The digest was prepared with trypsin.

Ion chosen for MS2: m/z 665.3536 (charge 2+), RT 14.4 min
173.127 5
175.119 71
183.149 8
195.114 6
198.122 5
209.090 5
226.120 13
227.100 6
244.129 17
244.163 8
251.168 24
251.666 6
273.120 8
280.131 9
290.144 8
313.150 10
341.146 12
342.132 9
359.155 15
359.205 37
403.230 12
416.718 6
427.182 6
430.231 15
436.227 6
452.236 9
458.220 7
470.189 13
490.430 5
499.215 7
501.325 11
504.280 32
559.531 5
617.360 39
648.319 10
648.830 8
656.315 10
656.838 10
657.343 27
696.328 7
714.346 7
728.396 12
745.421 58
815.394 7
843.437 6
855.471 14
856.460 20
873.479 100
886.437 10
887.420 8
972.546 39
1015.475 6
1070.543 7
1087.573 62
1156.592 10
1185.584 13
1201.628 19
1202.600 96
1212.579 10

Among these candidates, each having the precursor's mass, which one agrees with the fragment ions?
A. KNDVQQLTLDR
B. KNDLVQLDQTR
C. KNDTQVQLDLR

The answer is A, KNDVQQLTLDR. Number of matched b and y ions: 10 for A, 5 for B and 5 for C.

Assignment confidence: very likely
Peaks accounted for: y7 873.479, y1 175.119, y9 1087.573, y6 745.421, y5 617.360, y8 972.546, y4 504.280, y7-NH3 856.460, y10 1201.628, y7-H2O 855.471, b2-NH3 226.120, y3 403.230, b3-NH3 341.146, y6-NH3 728.396, parent-NH3 2+ 656.838, y2 290.144, y2-NH3 273.120, y9-NH3 1070.543, b6-NH3 696.328